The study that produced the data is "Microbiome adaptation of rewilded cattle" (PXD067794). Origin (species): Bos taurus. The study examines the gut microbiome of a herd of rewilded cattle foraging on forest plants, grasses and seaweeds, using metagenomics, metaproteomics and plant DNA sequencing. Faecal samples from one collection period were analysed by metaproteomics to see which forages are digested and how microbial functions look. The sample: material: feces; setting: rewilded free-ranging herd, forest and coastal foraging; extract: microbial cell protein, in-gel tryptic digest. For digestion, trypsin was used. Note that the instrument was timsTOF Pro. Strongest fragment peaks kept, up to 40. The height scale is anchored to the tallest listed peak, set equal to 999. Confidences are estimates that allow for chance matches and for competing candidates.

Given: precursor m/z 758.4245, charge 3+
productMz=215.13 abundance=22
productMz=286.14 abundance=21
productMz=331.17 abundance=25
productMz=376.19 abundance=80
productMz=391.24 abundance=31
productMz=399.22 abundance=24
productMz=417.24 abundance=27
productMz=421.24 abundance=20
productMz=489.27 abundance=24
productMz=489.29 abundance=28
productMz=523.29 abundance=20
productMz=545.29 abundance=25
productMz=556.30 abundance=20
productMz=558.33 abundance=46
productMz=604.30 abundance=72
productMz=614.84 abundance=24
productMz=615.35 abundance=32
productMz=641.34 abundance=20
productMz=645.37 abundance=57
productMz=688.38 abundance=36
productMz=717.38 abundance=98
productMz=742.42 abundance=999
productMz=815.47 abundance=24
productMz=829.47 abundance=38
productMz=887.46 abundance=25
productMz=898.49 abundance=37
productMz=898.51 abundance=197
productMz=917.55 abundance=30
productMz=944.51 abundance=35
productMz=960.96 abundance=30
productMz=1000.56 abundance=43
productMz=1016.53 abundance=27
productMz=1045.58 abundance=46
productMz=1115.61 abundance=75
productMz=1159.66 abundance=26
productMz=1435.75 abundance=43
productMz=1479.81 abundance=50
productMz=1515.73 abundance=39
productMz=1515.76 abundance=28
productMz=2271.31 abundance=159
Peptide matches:
- DLFLDLIADVLFGVPSVNVAR | 99%
Monoisotopic mass: 2272.2467 Da
Precursor mass error: +2.2 ppm
Explained intensity: 67%
Bonds covered: 12 of 20
Interpreted peaks:
productMz=215.13 abundance=22 assignment=none
productMz=286.14 abundance=21 assignment=ADV internal
productMz=331.17 abundance=25 assignment=none
productMz=376.19 abundance=80 assignment=b3
productMz=391.24 abundance=31 assignment=none
productMz=399.22 abundance=24 assignment=IADV internal
productMz=417.24 abundance=27 assignment=none
productMz=421.24 abundance=20 assignment=y8(2+)
productMz=489.27 abundance=24 assignment=b4
productMz=489.29 abundance=28 assignment=none
productMz=523.29 abundance=20 assignment=y10(2+)
productMz=545.29 abundance=25 assignment=none
productMz=556.30 abundance=20 assignment=none
productMz=558.33 abundance=46 assignment=y5
productMz=604.30 abundance=72 assignment=b5
productMz=614.84 abundance=24 assignment=none
productMz=615.35 abundance=32 assignment=none
productMz=641.34 abundance=20 assignment=none
productMz=645.37 abundance=57 assignment=y6
productMz=688.38 abundance=36 assignment=none
productMz=717.38 abundance=98 assignment=b6
productMz=742.42 abundance=999 assignment=y7
productMz=815.47 abundance=24 assignment=none
productMz=829.47 abundance=38 assignment=none
productMz=887.46 abundance=25 assignment=none
productMz=898.49 abundance=37 assignment=none
productMz=898.51 abundance=197 assignment=y9
productMz=917.55 abundance=30 assignment=none
productMz=944.51 abundance=35 assignment=none
productMz=960.96 abundance=30 assignment=none
productMz=1000.56 abundance=43 assignment=none
productMz=1016.53 abundance=27 assignment=b9
productMz=1045.58 abundance=46 assignment=y10
productMz=1115.61 abundance=75 assignment=b10
productMz=1159.66 abundance=26 assignment=none
productMz=1435.75 abundance=43 assignment=none
productMz=1479.81 abundance=50 assignment=none
productMz=1515.73 abundance=39 assignment=none
productMz=1515.76 abundance=28 assignment=none
productMz=2271.31 abundance=159 assignment=none